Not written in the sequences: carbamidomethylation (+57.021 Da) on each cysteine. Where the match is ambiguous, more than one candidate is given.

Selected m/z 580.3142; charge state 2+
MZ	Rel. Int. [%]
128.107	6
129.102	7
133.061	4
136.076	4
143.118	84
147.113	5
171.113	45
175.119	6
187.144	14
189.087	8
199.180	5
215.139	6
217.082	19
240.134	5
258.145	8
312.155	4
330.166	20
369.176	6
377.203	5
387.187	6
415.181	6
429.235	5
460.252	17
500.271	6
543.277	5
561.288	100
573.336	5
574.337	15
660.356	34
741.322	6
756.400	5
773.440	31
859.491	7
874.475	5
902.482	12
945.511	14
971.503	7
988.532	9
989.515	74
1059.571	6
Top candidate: AVSELVPSTEK 99%
Chemical formula: C50H86N12O19; Share of listed intensity explained: 79%; Order not shown by the fragments: A1-V2, P7-S8, T9-E10
Fragment assignments: 147.11 = y1; 377.20 = y3; 561.29 = y5; 660.36 = y6; 773.44 = y7; 902.48 = y8; 989.52 = y9; 171.11 = b2; 258.15 = b3; 387.19 = b4; 500.27 = b5; 129.10 = y1-H2O; 543.28 = y5-H2O; 971.50 = y9-H2O; 240.13 = b3-H2O; 369.18 = b4-H2O; 143.12 = a2; 189.09 = internal ST; 217.08 = internal SE; 312.16 = internal SEL-H2O; 330.17 = internal SEL; 415.18 = internal PSTE; 429.24 = internal VSEL

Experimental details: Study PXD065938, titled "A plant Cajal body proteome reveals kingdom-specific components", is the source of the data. Source species: Nicotiana benthamiana. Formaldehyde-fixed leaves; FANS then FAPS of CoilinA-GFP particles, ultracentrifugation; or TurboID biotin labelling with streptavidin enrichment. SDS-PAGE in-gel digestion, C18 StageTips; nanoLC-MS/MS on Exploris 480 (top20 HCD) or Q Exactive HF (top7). Sample conditions: material: leaf nuclear fractions and isolated Cajal bodies; extract: fluorescence-activated sorted nuclei and particles, crosslink reversed; method: label-free, Orbitrap Exploris 480, top20 HCD; pooled peak list. The peptides result from digestion with trypsin. Multiply charged fragments may be listed at their singly charged m/z, since the data were charge-deconvoluted.